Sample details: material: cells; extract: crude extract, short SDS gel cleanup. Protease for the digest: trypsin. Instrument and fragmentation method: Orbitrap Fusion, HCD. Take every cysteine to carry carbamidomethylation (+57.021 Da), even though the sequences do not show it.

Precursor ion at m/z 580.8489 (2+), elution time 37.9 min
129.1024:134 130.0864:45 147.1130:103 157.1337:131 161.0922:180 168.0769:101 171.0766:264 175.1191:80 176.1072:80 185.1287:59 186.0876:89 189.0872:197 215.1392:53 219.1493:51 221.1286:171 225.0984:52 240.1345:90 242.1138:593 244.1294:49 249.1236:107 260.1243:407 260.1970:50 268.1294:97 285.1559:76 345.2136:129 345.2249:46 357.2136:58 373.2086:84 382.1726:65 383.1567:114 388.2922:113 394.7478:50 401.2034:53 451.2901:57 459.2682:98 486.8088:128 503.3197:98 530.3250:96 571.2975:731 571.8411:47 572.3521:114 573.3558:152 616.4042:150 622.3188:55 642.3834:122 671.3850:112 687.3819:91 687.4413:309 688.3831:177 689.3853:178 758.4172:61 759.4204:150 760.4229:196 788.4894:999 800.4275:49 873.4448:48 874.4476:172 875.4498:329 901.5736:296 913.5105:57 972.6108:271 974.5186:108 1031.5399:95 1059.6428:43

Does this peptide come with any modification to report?
No reportable modification.

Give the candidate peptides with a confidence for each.
1. TSAITALDKLK: 0.99

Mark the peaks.
y1-18	129.1024
y1-17	130.0864
y1	147.1130
internal AI-28	157.1337
a2	161.0922
b2-18	171.0766
internal AI	185.1287
b2	189.0872
internal IT	215.1392
b3-18	242.1138
internal DK	244.1294
b3	260.1243
y2	260.1970
a4	345.2136
internal LDK	357.2136
b4	373.2086
y3	388.2922
y7^2	394.7478
internal TALD	401.2034
y8^2	451.2901
y9^2	486.8088
y4	503.3197
y10^2	530.3250
p-18^2	571.8411
y5	616.4042
y6	687.4413
y7	788.4894
y8	901.5736
y9	972.6108
y10	1059.6428

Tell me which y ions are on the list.
y1, y2, y3, y4, y5, y6, y7, y8, y9 and y10.

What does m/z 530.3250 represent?
m/z 530.3250 = y10^2; the last 10 residues (SAITALDKLK), charge 2+.